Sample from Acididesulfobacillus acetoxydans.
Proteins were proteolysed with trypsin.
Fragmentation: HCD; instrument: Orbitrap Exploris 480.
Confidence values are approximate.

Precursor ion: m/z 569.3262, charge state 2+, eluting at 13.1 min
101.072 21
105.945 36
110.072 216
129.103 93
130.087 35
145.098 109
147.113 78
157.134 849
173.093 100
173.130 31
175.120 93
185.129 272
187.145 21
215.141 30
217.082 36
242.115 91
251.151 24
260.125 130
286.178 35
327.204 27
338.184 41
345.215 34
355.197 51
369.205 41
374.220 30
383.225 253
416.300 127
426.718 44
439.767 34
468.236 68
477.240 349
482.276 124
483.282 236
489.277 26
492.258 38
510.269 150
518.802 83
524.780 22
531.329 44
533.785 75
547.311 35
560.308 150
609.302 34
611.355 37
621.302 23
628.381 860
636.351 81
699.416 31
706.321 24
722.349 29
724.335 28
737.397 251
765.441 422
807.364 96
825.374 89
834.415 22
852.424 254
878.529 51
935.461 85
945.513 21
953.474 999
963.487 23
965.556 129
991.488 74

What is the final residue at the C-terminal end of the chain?
R, arginine.

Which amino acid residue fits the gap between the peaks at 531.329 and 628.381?
The difference is 97.052, which corresponds to proline (P), residue mass 97.053.

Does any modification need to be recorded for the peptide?
Modifications to report: none.

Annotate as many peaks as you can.
- y1 +R, 175.120
- y3 +KI, 416.300
- y4 +D, 531.329
- y5 +P, 628.381
- y6 +H, 765.441
- y6^2, 383.225
- y7 +I, 878.529
- y7^2, 439.767
- y8 +S, 965.556
- y8^2, 483.282
- y9^2 +A, 518.802
- b2 +TA, 173.093
- b3 +S, 260.125
- b5 +IH, 510.269
- b7 +PD, 722.349
- y5-17, 611.355
- y6-18^2, 374.220
- b3-18, 242.115
- b4-18, 355.197
- b5-18, 492.258
- b9-18, 945.513
- a2, 145.098
- a5, 482.276
- internal-IH, 251.151
- internal-SIH, 338.184
- immonium H, 110.072

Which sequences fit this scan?
1) TASIHPDKIR | 0.99

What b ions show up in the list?
b2, b3, b5 and b7.

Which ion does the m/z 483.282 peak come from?
The peak at m/z 483.282 is assigned to y8^2, which represents the last 8 residues (SIHPDKIR), charge 2+.

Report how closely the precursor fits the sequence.
With a calculated m/z of 569.3224, the error comes to +6.7 ppm.

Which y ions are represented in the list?
y1, y3, y4, y5, y6, y7, y8 and y9.